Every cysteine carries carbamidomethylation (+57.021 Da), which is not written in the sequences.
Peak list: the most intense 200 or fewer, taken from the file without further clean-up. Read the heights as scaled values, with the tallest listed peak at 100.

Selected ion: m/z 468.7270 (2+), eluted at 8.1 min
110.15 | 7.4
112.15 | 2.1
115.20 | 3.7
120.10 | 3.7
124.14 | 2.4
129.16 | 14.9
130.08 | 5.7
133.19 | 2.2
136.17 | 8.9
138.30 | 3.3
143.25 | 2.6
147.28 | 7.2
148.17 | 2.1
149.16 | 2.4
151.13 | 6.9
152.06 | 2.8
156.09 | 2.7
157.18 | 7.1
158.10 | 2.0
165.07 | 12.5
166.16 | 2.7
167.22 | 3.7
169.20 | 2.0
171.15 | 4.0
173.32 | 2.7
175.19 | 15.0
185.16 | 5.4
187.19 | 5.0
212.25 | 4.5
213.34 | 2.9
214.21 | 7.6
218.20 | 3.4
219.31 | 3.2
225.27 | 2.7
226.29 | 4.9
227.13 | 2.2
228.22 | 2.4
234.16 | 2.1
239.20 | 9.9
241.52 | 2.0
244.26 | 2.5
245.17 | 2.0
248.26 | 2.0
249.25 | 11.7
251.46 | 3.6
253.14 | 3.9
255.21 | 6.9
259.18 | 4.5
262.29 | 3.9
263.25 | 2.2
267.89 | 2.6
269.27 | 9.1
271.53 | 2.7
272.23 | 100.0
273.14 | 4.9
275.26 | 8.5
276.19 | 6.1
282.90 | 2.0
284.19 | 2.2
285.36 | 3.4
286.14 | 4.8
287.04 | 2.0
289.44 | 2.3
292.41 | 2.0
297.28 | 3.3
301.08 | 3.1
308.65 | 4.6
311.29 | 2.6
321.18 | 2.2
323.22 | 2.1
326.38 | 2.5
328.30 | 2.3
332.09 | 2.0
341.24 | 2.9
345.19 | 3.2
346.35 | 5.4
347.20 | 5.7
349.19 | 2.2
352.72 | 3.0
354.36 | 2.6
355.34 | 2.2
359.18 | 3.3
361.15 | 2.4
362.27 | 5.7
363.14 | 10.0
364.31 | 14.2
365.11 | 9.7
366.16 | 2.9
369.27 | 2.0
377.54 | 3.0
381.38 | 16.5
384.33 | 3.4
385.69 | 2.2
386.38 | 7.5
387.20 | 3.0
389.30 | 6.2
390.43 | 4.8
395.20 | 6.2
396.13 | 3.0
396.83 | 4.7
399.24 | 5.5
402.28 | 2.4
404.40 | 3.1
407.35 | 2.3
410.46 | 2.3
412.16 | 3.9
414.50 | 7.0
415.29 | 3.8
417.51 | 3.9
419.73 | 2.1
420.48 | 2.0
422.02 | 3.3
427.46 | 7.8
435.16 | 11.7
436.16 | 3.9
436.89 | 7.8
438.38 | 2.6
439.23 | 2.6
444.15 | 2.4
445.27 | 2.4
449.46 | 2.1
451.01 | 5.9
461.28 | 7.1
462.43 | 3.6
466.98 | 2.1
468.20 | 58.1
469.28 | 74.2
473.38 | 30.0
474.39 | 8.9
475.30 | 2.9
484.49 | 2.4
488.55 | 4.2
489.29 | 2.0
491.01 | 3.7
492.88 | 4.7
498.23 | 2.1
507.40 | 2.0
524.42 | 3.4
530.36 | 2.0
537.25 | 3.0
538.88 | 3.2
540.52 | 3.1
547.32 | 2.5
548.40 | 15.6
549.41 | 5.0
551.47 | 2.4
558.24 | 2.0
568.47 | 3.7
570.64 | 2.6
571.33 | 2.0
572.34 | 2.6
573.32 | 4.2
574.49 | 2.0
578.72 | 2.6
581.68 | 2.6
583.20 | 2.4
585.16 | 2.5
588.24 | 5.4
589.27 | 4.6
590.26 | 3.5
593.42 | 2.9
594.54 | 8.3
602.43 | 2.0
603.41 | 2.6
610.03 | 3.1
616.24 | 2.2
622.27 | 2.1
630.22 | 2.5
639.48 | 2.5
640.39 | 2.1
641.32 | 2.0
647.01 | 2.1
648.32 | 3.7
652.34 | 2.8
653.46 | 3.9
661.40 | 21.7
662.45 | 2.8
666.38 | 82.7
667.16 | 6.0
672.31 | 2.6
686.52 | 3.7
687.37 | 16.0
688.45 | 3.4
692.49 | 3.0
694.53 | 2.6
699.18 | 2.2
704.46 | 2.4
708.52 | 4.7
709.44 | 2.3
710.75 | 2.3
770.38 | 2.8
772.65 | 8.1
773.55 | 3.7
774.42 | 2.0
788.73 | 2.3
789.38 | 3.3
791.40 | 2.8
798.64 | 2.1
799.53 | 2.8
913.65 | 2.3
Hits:
1. M[+15.9949]QLSGEGAK [0.90]
Formula: C37H65N11O15S
Intensity explained: 6%
Observed mass: 935.439 Da
Ion assignments: y1-H2O (129.16), y2 (218.20), y3 (275.26), b3 (389.30), y6 (548.40), y6 M+1 (549.41), y7 (661.40)

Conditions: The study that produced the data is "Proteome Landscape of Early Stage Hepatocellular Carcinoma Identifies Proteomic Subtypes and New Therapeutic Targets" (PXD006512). Taxonomy: Homo sapiens. The protein sample was treated with trypsin for digestion. Which instrument and fragmentation? Orbitrap Fusion and HCD. Low-resolution MS/MS; allow 0.5 m/z on fragment masses.